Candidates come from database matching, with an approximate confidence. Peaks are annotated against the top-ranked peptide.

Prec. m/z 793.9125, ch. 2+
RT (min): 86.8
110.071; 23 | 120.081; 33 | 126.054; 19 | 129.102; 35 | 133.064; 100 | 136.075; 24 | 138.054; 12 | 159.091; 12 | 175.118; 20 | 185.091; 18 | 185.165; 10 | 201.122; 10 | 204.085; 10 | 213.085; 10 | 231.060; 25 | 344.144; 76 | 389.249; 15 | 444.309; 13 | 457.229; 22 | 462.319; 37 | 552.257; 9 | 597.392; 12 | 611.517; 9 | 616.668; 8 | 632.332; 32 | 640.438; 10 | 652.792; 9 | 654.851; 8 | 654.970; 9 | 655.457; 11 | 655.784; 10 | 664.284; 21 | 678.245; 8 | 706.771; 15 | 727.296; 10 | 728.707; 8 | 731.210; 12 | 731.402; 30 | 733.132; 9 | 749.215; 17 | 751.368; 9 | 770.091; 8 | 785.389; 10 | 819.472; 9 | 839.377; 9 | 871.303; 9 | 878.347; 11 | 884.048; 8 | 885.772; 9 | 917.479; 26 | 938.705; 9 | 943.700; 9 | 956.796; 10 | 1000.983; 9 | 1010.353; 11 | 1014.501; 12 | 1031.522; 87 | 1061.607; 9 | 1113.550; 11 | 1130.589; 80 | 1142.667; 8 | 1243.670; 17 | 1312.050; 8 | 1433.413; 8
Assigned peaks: 159.091: Imm-W | 175.118: y1 | 231.060: b2 | 344.144: b3 | 389.249: y3 | 457.229: b4 | 632.332: y5 | 731.402: y6 | 785.389: parent-17^2 | 917.479: y7 | 1014.501: y8-17 | 1031.522: y8 | 1130.589: y9 | 1243.670: y10
Candidates:
1. DDIIVNWVNETLR: 99%
Modifications: none
Elemental formula: C70H111N19O23
Theoretical neutral mass: 1585.8100 Da
Share of listed intensity explained: 39%
Bonds covered: 9 of 12
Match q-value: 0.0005
Source protein: Plastin-2 (LCP1, P13796)
Protein's organism: Homo sapiens
Measured neutral mass: 1585.810 Da
Order taken from the database: N9-E10, T11-L12

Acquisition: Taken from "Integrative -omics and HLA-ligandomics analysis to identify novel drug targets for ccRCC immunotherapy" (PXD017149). The sample originates from Homo sapiens. Sample conditions: material: tumor tissue; clinical group: clear cell renal cell carcinoma; extract: HLA class II peptides (Tü39 and L243 immunoprecipitation). The analysis was done without digesting the sample with a protease. How were the spectra acquired? On LTQ Orbitrap, using HCD.